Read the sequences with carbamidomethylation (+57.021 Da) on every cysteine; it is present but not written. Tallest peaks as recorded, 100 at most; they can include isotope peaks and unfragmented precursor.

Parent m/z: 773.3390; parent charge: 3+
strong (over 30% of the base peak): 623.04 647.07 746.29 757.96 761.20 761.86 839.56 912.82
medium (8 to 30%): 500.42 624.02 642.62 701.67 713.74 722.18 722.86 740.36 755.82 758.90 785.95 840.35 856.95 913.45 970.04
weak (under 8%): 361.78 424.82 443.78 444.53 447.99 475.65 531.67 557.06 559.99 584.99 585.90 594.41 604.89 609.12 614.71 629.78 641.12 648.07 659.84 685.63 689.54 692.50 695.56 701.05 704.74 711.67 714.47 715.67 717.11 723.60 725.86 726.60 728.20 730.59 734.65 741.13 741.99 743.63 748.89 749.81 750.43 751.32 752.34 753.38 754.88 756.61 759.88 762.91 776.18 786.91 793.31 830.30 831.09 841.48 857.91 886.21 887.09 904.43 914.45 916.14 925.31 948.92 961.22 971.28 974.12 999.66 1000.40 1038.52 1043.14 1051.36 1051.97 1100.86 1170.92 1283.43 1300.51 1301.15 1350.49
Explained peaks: 500.42 -> y8++, 642.62 -> y11++, 647.07 -> y16+++, 701.67 -> y17+++, 713.74 -> y12-H2O++ or y12-NH3++, 722.18 -> y12++ or y6-NH3, 757.96 -> y13++, 839.56 -> y14++, 912.82 -> y15++, 916.14 -> b15++, 970.04 -> y16++, 999.66 -> y8
Top candidate: ESYNM(ox)YACNGILFNHESPR (confidence 99%)
Modifications: oxidation on M5
Formula: C99H144N28O33S2
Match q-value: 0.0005
Organism: Trichococcus patagoniensis
Measured neutral mass: 2316.995 Da
Residues whose order the peaks leave open: E1-S2, A7-C8, N9-I11, L12-H15, E16-R19

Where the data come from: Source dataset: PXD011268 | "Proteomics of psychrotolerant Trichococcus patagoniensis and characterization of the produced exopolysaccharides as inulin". Source species: Trichococcus patagoniensis. The sample: strain: DSM 18806T; material: cells; treatment: growth at 30 °C; extract: French press lysate, in-gel tryptic digest; fraction: gel slice b. Digest: trypsin. Note that the data were acquired on LTQ Orbitrap with CID fragmentation. MS2 resolution: low (0.5 m/z tolerance).